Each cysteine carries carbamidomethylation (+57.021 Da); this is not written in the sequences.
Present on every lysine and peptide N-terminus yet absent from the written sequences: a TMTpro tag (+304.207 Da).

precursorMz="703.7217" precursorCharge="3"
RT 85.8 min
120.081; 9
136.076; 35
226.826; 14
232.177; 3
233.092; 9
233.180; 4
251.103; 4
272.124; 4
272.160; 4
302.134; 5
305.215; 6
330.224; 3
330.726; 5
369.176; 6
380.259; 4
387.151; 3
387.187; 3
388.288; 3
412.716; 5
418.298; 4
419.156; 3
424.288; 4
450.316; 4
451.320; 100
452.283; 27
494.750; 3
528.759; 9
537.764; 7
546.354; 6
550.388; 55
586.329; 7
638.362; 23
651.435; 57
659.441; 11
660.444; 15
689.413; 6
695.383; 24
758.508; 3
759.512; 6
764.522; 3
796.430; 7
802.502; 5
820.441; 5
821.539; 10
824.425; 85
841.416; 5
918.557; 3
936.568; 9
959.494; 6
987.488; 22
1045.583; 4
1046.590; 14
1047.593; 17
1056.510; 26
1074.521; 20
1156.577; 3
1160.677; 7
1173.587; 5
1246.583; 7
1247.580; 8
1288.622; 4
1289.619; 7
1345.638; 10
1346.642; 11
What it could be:
#1 FWGEYSVDGLTVK 0.99
Chemical formula: C87[13C]14H151N17[15N]4O27
Calculated monoisotopic mass: 2108.1439 Da
Mass error: -0.3 ppm
Share of listed intensity explained: 74%
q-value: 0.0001
Measured neutral mass: 2108.143 Da
Marked peaks:
y1 451.320
y2 550.388
y3 651.435
y4 764.522
y5 821.539
y6 936.568
b1 452.283
b2 638.362
b3 695.383
b4 824.425
b5 987.488
b6 1074.521
b7 1173.587
b8 1288.622
b9 1345.638
y6-H2O 918.557
y12-H2O(2+) 820.441
b6-H2O 1056.510
a1 424.288
a4 796.430
a5 959.494
int. YS-H2O 233.092
int. YS 251.103
int. VDG 272.124
int. GLT 272.160
int. SVD 302.134
int. DGLT 387.187
imm F 120.081
imm Y 136.076
whole tag 305.215
b9 isotope 1346.642

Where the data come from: Enzyme used for proteolysis: trypsin. The measurements were made on Orbitrap Fusion Lumos.